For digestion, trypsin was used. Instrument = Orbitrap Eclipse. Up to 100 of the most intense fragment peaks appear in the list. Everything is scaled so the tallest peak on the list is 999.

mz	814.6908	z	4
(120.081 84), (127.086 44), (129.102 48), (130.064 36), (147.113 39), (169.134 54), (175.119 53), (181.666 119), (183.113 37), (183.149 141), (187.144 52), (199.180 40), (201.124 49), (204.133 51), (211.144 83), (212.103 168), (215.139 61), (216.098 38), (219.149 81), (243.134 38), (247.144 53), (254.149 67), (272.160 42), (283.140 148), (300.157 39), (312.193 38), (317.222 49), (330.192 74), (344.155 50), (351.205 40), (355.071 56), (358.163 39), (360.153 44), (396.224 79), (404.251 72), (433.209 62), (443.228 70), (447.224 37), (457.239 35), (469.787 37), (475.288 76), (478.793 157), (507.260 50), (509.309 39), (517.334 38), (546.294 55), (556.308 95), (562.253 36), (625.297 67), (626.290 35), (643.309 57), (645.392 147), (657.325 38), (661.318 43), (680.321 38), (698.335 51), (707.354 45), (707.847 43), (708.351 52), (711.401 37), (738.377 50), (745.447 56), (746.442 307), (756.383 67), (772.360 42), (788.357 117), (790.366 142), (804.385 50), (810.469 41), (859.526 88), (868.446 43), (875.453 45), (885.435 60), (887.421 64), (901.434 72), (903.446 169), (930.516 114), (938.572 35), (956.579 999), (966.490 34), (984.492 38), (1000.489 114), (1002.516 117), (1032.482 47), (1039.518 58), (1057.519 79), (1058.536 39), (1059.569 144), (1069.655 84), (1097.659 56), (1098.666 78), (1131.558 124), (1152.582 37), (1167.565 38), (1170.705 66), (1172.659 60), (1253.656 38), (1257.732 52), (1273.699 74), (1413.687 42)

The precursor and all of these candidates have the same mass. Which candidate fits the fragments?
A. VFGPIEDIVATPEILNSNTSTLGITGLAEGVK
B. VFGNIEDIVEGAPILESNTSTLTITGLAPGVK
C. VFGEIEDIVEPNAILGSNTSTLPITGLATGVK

VFGEIEDIVEPNAILGSNTSTLPITGLATGVK, candidate C.

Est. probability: 99%
Fragment ions:
147.113  y1 +K
404.251  y4 +TGV
475.288  y5 +A
645.392  y7 +GL
746.442  y8 +T
859.526  y9 +I
956.579  y10 +P
478.793  y10^2
1069.655  y11 +L
1170.705  y12 +T
1257.732  y13 +S
247.144  b2 +VF
433.209  b4 +GE
546.294  b5 +I
790.366  b7 +ED
903.446  b8 +I
1002.516  b9 +V
1131.558  b10 +E
1413.687  b13 +PNA
129.102  y1-H2O
938.572  y10-H2O
469.787  y10-H2O^2
657.325  b6-H2O
885.435  b8-H2O
219.149  a2
875.453  a8
183.149  int LP-CO
187.144  int TL-CO
211.144  int LP
212.103  int PN
215.139  int TL
216.098  int NT
243.134  int EI
254.149  int ITG-H2O
272.160  int ITG
283.140  int PNA
300.157  int GEI
312.193  int TLP
358.163  int IED
360.153  int GSNT
396.224  int PNAI
447.224  int FGEI
509.309  int PNAIL
120.081  imm. F